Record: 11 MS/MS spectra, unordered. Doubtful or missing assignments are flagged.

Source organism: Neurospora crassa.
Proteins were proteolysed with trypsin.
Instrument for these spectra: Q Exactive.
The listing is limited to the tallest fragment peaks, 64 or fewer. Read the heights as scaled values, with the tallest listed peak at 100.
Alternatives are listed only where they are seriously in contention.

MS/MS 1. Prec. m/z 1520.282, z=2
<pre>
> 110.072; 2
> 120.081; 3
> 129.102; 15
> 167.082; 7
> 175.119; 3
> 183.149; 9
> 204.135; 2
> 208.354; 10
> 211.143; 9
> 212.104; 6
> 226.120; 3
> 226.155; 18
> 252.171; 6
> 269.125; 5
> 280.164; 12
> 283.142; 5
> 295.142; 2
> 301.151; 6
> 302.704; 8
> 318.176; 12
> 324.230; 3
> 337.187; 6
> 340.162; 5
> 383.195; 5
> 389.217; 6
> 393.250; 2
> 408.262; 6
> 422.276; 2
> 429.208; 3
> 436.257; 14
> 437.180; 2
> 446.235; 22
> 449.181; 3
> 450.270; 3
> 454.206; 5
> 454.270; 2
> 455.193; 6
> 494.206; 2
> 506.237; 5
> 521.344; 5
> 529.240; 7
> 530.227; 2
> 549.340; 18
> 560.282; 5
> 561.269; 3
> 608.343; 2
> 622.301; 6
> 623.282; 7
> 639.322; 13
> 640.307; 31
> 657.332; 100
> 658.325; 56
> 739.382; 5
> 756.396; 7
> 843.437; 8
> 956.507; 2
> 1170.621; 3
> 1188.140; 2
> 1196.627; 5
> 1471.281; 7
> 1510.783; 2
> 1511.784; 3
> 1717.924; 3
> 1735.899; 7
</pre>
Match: VGS(ph)PIIPKPVADKEVSGDVNLSVPNGANGK as its M+1 isotope
ID confidence: highly likely
Bond coverage: 11 of 29; Organism: Neurospora crassa
Peak annotations: 129.102 (a2); 183.149 (PI-CO internal); 204.135 (y2); 211.143 (PI internal); 212.104 (PN internal); 226.120 (b3-H3PO4); 226.155 (PK internal); 269.125 (PNG internal); 301.151 (y3-NH3); 318.176 (y3); 324.230 (PII internal); 340.162 (PNGA internal); 383.195 (PVAD internal); 389.217 (y4); 422.276 (PKPV internal); 429.208 (y5-NH3); 436.257 (b5-H3PO4); 446.235 (y5); 454.206 (PNGAN internal); 549.340 (b6-H3PO4); 560.282 (y6); 608.343 (PKPVAD internal); 640.307 (y7-NH3); 657.332 (y7); 739.382 (y8-NH3); 756.396 (y8); 843.437 (y9); 956.507 (y10); 1196.627 (y24^2); 1510.783 (prec-H2O^2); 1511.784 (b14)

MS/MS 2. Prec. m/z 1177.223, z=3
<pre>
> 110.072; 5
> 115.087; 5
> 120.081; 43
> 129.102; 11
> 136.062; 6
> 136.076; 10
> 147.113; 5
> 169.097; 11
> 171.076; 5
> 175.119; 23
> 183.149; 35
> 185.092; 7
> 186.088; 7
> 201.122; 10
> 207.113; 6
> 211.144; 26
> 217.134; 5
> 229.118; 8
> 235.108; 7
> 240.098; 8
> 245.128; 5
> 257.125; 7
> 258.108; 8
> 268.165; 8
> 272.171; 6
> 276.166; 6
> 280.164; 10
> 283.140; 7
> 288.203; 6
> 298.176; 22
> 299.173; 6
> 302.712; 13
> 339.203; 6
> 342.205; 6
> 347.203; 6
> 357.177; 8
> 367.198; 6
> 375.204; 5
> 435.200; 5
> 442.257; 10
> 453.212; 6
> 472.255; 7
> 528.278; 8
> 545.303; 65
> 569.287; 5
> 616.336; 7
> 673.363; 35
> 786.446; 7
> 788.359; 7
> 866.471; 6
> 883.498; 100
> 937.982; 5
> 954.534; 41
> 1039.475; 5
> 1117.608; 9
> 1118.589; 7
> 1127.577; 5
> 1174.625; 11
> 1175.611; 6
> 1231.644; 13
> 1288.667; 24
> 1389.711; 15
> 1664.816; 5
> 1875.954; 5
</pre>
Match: STSVNS(ph)TFSFAANLFPLSSTTGGGYAPLGAPTATR as its M+1 isotope
ID confidence: less likely
Not ruled out: STSVNSTFS(ph)FAAN(deam)LFPLSSTTGGGYAPLGAPTATR, less likely; STSVN(deam)STFS(ph)FAANLFPLSSTTGGGYAPLGAPTATR, less likely; STSVNST(ph)FSFAANLFPLSSTTGGGYAPLGAPTATR as its M+1 isotope, less likely
Peak annotations (first sequence): 120.081 (immonium F); 136.076 (immonium Y); 169.097 (AP internal); 171.076 (b2-H2O); 175.119 (y1); 183.149 (PL-CO internal); 186.088 (AN internal); 201.122 (LS internal); 207.113 (FS-CO internal); 211.144 (PL internal); 217.134 (FP-CO internal); 235.108 (FS internal); 245.128 (FP internal); 257.125 (AAN internal); 258.108 (b3-H2O); 268.165 (PLG internal); 276.166 (y2); 280.164 (PLS-H2O internal); 298.176 (PLS internal); 299.173 (ANL internal); 339.203 (APLG internal); 347.203 (y3); 357.177 (b4-H2O); 375.204 (NLF internal); 442.257 (y9^2); 453.212 (FSFA internal); 472.255 (NLFP internal); 528.278 (y5-NH3); 545.303 (y5); 616.336 (y6); 673.363 (y7); 786.446 (y8); 866.471 (y9-NH3); 883.498 (y9); 937.982 (y20^2); 954.534 (y10); 1117.608 (y11); 1174.625 (y12); 1231.644 (y13); 1288.667 (y14); 1389.711 (y15); 1664.816 (y18)

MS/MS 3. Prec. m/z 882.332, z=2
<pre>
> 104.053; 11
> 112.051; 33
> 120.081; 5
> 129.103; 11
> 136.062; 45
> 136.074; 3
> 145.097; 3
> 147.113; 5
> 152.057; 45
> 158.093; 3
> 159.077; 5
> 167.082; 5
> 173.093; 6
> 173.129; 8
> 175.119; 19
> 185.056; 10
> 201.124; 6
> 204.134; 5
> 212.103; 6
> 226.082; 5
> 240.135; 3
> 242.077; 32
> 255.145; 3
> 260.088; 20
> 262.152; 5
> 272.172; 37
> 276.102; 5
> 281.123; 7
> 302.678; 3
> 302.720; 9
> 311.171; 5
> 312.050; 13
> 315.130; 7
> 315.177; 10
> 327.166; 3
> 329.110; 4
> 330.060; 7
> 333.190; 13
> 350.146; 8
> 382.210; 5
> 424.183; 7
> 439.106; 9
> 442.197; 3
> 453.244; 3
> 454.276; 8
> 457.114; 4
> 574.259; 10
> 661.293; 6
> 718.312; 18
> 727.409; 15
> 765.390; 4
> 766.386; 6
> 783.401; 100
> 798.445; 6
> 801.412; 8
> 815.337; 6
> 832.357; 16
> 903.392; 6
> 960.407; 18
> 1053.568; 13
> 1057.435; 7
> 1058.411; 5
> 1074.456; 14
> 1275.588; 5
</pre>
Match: DSGMSLNGANGSGS(ph)DASR as its M+1 isotope
ID confidence: about even
Not ruled out: DSGMSLNGANGS(ph)GSDASR as its M+1 isotope, less likely
Peak annotations (first sequence): 104.053 (immonium M); 158.093 (y1-NH3); 175.119 (y1); 185.056 (b2-H2O); 242.077 (b3-H2O); 260.088 (b3); 262.152 (y2); 276.102 (SGM internal); 315.177 (y3-H2O); 333.190 (y3); 574.259 (y6-H3PO4); 661.293 (y7-H3PO4); 718.312 (y8-H3PO4); 815.337 (b9-H2O); 832.357 (y9-H3PO4); 903.392 (y10-H3PO4); 960.407 (y11-H3PO4); 1058.411 (y11); 1074.456 (y12-H3PO4)

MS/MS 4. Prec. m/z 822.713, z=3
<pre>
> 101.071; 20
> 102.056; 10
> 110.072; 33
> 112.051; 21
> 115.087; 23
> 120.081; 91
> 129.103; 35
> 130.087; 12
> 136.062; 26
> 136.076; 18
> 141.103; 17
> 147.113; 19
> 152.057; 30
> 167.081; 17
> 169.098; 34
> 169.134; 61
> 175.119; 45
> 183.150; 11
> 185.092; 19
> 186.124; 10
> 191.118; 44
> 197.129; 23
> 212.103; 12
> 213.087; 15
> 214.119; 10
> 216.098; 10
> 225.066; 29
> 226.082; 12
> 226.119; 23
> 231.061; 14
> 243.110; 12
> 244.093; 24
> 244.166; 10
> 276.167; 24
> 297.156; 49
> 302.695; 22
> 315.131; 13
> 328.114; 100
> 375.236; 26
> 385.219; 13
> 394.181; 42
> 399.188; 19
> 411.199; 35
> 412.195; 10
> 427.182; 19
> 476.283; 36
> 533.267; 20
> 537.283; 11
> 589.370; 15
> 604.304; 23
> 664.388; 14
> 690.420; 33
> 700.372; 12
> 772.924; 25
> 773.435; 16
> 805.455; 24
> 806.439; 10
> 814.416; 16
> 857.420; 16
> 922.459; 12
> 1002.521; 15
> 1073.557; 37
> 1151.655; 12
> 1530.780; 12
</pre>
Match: DDPVPAQNPSSSVAS(ph)QDTLTVTR as its M+1 isotope
ID confidence: almost certain
Bond coverage: 9 of 22; Organism: Neurospora crassa
Peak annotations: 101.071 (immonium Q); 175.119 (y1); 231.061 (b2); 276.167 (y2); 297.156 (PAQ internal); 328.114 (b3); 375.236 (y3); 399.188 (a4); 411.199 (PAQN internal); 427.182 (b4); 476.283 (y4); 537.283 (y10-H3PO4^2); 589.370 (y5); 690.420 (y6); 922.459 (y18-H3PO4^2); 1002.521 (y9-H3PO4); 1073.557 (y10-H3PO4); 1530.780 (y15-H3PO4)

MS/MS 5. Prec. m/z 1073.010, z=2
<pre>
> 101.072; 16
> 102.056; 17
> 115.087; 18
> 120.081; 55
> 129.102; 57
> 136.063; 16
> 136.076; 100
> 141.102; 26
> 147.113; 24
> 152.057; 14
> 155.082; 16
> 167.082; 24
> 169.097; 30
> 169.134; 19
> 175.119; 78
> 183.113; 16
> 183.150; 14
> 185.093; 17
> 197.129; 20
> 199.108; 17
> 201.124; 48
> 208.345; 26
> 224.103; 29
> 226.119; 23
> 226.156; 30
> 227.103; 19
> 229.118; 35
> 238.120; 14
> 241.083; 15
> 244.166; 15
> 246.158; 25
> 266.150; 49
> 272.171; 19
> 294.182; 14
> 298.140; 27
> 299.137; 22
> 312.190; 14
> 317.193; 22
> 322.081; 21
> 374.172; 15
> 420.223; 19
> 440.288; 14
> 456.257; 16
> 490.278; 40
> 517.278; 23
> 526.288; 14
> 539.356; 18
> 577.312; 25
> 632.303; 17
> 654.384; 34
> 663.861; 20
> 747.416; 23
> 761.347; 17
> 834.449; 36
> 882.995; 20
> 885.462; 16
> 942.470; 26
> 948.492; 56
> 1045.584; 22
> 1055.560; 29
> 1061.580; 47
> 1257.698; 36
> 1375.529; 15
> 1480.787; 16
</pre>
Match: EVYSSPGS(ph)PVINSGLSPFAR as its M+1 isotope
ID confidence: highly likely
Not ruled out: EVYSS(ph)PGSPVINSGLSPFAR as its M+1 isotope, less likely
Bond coverage: 10 of 19; Organism: Neurospora crassa
Peak annotations (first sequence): 102.056 (a1); 120.081 (immonium F); 136.076 (immonium Y); 155.082 (PG internal); 167.082 (SP-H2O internal); 169.134 (PV-CO internal); 175.119 (y1); 185.093 (SP internal); 197.129 (PV internal); 201.124 (a2); 229.118 (b2); 246.158 (y2); 322.081 (PGS(ph) internal); 374.172 (b3-H2O); 490.278 (y4); 577.312 (y5); 663.861 (y13-H3PO4^2); 747.416 (y7); 834.449 (y8); 948.492 (y9); 1061.580 (y10); 1257.698 (y12); 1480.787 (y15-H3PO4)

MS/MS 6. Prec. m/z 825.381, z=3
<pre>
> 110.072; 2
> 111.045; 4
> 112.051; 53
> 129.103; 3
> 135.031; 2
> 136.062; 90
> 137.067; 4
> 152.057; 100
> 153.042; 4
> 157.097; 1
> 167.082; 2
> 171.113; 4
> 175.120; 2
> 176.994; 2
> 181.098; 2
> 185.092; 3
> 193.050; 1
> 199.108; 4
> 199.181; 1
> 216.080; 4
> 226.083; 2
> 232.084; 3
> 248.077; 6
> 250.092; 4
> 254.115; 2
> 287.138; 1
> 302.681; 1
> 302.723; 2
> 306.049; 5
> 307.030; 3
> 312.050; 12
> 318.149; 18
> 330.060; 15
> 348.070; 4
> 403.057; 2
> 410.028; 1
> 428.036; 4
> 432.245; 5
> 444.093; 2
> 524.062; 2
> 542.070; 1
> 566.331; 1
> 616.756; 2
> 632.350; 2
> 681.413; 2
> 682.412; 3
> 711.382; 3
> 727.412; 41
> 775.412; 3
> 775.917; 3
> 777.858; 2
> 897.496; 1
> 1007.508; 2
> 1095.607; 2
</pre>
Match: LITHTSTSTTPTPSSSSSST(ph)PTSK as its M+1 isotope
ID confidence: less likely
Not ruled out: LITHTSTSTTPTPSSSSSS(ph)TPTSK as its M+1 isotope, less likely; LITHTSTSTTPTPSSSSS(ph)STPTSK as its M+1 isotope, less likely; LITHTSTSTTPTPSSSS(ph)SSTPTSK as its M+1 isotope, less likely
Peak annotations (first sequence): 110.072 (immonium H); 129.103 (y1-H2O); 199.181 (a2); 432.245 (y4); 566.331 (b5); 616.756 (y12^2)

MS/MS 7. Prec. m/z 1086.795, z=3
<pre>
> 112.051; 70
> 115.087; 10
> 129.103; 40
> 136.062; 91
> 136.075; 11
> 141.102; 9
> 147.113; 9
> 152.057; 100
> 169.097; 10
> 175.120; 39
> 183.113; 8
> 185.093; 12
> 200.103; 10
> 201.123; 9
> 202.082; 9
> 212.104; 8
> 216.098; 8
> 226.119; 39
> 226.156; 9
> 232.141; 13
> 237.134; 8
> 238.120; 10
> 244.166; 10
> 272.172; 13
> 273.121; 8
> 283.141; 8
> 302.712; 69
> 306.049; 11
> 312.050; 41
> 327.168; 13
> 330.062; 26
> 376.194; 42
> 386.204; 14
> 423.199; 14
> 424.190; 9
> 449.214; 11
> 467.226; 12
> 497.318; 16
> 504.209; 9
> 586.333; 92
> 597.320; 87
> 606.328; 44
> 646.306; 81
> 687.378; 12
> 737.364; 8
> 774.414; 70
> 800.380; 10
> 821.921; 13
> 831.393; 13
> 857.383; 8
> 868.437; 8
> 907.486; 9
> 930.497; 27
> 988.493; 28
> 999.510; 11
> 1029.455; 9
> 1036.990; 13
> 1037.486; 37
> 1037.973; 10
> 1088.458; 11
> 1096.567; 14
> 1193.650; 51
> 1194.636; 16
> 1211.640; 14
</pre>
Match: SNTNGS(ph)SNGAAPANGTPQTSAPPS(ph)GVSTPIGSGR as its M+2 isotope
ID confidence: less likely
Not ruled out: SNTNGSS(ph)NGAAPANGTPQTSAPPS(ph)GVSTPIGSGR as its M+2 isotope, less likely; SNT(ph)NGSSNGAAPANGTPQTSAPPS(ph)GVSTPIGSGR as its M+2 isotope, less likely; SNTN(deam)GS(ph)S(ph)NGAAPANGTPQTSAPPSGVSTPIGSGR as its M+1 isotope, less likely
Peak annotations (first sequence): 175.120 (y1); 200.103 (GAA internal); 202.082 (b2); 232.141 (y2); 273.121 (TNG internal); 283.141 (PAN internal); 327.168 (TPQ internal); 376.194 (y4); 586.333 (y6); 597.320 (y13-H3PO4^2); 646.306 (y13^2); 687.378 (y7); 774.414 (y8); 930.497 (y10); 999.510 (y11-H3PO4); 1096.567 (y12-H3PO4)

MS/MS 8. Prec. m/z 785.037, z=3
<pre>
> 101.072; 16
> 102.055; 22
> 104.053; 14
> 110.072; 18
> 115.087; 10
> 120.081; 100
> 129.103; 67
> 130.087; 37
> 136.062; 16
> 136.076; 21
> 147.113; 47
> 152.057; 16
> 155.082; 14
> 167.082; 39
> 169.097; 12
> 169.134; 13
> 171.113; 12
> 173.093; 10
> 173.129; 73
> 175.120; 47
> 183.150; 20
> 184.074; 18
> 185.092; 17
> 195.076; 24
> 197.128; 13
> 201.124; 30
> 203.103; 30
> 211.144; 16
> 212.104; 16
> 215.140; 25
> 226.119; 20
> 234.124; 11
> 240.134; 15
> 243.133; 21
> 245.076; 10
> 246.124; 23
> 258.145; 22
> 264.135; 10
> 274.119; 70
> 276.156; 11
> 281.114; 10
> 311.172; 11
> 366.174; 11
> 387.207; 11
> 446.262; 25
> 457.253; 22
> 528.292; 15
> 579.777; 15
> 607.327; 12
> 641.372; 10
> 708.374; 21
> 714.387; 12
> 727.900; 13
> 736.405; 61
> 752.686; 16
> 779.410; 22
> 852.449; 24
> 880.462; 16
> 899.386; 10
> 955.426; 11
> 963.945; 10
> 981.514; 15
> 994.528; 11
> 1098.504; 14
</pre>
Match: SWIPS(ph)PPPDAATATTATSIMTR as its M+1 isotope
ID confidence: about even
Not ruled out: SWIPSPPPDAAT(ph)ATTATSIMTR as its M+1 isotope, less likely
Organism: Neurospora crassa
Peak annotations (first sequence): 104.053 (immonium M); 175.120 (y1); 246.124 (a2); 274.119 (b2); 387.207 (b3); 607.327 (y5); 708.374 (y6); 779.410 (y7); 880.462 (y8); 981.514 (y9)

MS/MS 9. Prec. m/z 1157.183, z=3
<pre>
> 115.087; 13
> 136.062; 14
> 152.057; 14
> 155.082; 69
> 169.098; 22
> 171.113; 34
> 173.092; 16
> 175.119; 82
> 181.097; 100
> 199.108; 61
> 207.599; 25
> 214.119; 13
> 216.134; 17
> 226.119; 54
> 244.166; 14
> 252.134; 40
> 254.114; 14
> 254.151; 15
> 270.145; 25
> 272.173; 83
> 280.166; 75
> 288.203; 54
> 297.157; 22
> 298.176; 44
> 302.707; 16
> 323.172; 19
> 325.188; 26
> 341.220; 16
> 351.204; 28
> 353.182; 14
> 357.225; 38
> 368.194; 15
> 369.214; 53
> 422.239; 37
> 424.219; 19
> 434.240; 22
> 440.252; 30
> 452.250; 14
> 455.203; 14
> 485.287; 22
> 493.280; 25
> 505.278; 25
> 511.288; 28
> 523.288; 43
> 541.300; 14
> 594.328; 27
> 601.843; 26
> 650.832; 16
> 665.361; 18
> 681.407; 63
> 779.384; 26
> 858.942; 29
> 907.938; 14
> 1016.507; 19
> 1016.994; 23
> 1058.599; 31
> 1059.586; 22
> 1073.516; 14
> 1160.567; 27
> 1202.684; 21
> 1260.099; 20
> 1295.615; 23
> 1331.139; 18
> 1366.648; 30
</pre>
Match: ATAPTVAAAAEATDEADAEQADARPQS(ph)PVQS(ph)IR as its M+1 isotope
ID confidence: highly likely
Bond coverage: 6 of 32; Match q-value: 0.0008; Organism: Neurospora crassa
Peak annotations: 155.082 (b2-H2O); 173.092 (b2); 175.119 (y1); 214.119 (AAA internal); 216.134 (a3); 226.119 (b3-H2O); 252.134 (TAP-H2O internal); 270.145 (TAP internal); 280.166 (PTV-H2O internal); 288.203 (y2); 298.176 (PTV internal); 323.172 (b4-H2O); 325.188 (PVQ internal); 357.225 (y3-H3PO4); 369.214 (APTV internal); 424.219 (b5-H2O); 440.252 (PTVAA internal); 455.203 (y3); 485.287 (y4-H3PO4); 511.288 (PTVAAA internal); 523.288 (b6-H2O); 541.300 (b6); 594.328 (b7-H2O); 650.832 (y11-H3PO4^2); 665.361 (b8-H2O); 681.407 (y6-H3PO4); 779.384 (y6); 907.938 (y16-H3PO4^2); 1073.516 (y9-H3PO4)

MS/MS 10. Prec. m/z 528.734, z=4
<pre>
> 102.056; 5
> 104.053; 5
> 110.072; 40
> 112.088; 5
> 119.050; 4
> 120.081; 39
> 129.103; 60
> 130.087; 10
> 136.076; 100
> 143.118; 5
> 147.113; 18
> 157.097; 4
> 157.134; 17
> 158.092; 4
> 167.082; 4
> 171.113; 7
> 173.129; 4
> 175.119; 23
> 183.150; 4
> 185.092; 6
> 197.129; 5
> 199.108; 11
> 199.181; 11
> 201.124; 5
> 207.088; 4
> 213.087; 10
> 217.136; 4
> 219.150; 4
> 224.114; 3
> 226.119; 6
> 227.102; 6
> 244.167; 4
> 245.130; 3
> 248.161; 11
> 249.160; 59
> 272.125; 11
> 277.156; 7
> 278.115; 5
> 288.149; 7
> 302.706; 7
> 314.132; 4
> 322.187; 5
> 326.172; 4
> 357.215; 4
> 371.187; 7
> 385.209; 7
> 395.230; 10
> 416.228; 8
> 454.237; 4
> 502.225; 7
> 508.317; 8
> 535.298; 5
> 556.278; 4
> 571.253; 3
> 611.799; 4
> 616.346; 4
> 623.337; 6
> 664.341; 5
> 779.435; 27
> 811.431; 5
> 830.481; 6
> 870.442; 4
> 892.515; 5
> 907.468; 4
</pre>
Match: RMTMSS(ph)PEGFKDENVFR as its M+1 isotope
ID confidence: about even
Not ruled out: RMT(ph)MSSPEGFKDENVFR as its M+1 isotope, less likely; RMTMS(ph)SPEGFKDENVFR as its M+1 isotope, less likely
Peak annotations (first sequence): 102.056 (immonium E); 104.053 (immonium M); 112.088 (immonium R-NH3); 120.081 (immonium F); 158.092 (y1-NH3); 175.119 (y1); 288.149 (b2); 322.187 (y2); 371.187 (y9^3); 454.237 (y7^2); 502.225 (y12^3); 535.298 (y4); 556.278 (y9^2); 611.799 (y10-H2O^2); 664.341 (y5); 907.468 (y7)

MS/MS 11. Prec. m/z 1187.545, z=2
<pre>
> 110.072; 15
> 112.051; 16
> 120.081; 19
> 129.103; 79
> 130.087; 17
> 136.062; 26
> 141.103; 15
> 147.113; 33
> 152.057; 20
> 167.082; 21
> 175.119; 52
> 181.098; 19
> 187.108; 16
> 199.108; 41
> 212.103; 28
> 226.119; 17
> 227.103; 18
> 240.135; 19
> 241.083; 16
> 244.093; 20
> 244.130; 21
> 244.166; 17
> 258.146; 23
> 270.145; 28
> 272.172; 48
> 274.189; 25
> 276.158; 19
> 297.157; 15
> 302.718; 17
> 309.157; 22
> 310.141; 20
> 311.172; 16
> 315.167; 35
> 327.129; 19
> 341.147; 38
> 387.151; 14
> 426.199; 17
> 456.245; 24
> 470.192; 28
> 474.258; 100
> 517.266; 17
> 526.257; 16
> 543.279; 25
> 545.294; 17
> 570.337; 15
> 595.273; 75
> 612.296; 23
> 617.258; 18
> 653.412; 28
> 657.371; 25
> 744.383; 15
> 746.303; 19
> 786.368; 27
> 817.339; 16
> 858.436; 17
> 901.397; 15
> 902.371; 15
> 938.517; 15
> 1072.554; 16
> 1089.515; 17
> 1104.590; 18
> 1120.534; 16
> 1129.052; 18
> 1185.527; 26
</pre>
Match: KADQTLSNTLGGAVDSSSS(ph)PTEK as its M+1 isotope
ID confidence: more likely than not
Not ruled out: KADQTLSNTLGGAVDS(ph)SSSPTEK as its M+1 isotope, less likely
Peak annotations (first sequence): 129.103 (y1-H2O); 130.087 (y1-NH3); 147.113 (y1); 258.146 (y2-H2O); 276.158 (y2); 297.157 (b3-H2O); 315.167 (b3); 426.199 (b4-NH3); 456.245 (y4-H2O); 474.258 (y4); 526.257 (b5-H2O); 543.279 (y5-H3PO4); 744.383 (b7); 858.436 (b8); 1072.554 (b10); 1089.515 (y11-H3PO4)